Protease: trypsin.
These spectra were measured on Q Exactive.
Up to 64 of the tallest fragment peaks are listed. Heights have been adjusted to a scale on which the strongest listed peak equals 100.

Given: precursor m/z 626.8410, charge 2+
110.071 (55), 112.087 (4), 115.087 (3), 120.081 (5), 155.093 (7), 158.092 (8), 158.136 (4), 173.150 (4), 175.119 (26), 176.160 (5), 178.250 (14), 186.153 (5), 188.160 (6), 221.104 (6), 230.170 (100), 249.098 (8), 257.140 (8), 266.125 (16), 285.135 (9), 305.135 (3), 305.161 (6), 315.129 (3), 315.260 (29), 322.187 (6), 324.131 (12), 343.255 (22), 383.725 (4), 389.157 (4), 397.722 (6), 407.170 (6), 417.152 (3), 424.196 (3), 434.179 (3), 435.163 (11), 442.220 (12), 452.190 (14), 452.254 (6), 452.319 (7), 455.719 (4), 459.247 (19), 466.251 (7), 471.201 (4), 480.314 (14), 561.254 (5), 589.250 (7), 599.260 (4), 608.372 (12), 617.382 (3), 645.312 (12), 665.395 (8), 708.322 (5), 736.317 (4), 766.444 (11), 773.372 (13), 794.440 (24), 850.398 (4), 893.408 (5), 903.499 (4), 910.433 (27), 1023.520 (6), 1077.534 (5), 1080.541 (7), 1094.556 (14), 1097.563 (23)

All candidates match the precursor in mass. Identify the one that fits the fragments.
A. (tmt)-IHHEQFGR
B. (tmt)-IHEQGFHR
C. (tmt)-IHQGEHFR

Answer: C
Matching the b and y ions to the spectrum gives 7 for A, 9 for B and 14 for C.

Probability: 0.99
Annotation: 110.071: imm. H | 112.087: imm. R-NH3 | 120.081: imm. F | 158.092: y1-NH3 | 175.119: y1 | 230.170: intact tag | 257.140: HF-CO internal | 266.125: HQ internal | 285.135: HF internal | 305.161: y2-NH3 | 315.129: QGE internal | 315.260: a1 | 322.187: y2 | 324.131: GEH internal | 343.255: b1 | 397.722: b5(2+) | 442.220: y3-NH3 | 452.190: HQGE internal | 452.319: a2 | 455.719: y7(2+) | 459.247: y3 | 466.251: b6(2+) | 471.201: GEHF internal | 480.314: b2 | 608.372: b3 | 645.312: y5 | 665.395: b4 | 766.444: a5 | 773.372: y6 | 794.440: b5 | 893.408: y7-NH3 | 910.433: y7